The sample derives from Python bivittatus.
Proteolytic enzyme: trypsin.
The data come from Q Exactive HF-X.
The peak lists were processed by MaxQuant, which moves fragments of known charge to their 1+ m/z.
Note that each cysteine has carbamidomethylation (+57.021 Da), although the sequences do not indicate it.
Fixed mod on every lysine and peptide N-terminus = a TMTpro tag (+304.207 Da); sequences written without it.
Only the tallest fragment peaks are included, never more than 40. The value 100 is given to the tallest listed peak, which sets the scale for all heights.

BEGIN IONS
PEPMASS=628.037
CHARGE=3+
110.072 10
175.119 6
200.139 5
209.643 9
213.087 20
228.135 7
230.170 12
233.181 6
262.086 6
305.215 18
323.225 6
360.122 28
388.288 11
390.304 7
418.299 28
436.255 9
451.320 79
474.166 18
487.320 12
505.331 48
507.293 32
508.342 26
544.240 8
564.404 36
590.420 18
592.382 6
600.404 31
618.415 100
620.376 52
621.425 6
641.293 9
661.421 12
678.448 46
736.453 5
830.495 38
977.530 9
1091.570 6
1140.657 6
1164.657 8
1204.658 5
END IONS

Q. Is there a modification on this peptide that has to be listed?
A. Yes, modified as follows: oxidation on M6.

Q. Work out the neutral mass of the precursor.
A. Subtract 1.00728 from the m/z and multiply the result by 3: 1881.089 Da.

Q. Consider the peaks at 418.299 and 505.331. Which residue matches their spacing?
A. With a residue mass of 87.032, serine (S) matches the gap of 87.032.

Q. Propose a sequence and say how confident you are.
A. ISLPDM(ox)NLNLK
Match confidence: 99%

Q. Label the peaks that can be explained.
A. internal NL-CO 200.139 | internal PD 213.087 | internal NL 228.135 | internal M(ox)N 262.086 | intact tag 305.215 | internal PDM(ox) 360.122 | a1 390.304 | b1 418.299 | y1 451.320 | internal PDM(ox)N 474.166 | b2-H2O 487.320 | b2 505.331 | y2 564.404 | a3 590.420 | b3-H2O 600.404 | b3 618.415 | y3-NH3 661.421 | y3 678.448 | b5 830.495 | b6 977.530 | b7 1091.570 | b8-CH4SO 1140.657 | b8 1204.658

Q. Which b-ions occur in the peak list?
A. b1, b2, b3, b5, b6, b7 and b8.

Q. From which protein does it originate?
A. LOW QUALITY PROTEIN: neuroblast differentiation-associated protein AHNAK-like (LOC103063636, A0A9F5N5L0), residues 2850 to 2860.

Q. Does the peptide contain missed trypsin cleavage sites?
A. No missed sites.

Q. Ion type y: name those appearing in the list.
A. y1, y2 and y3.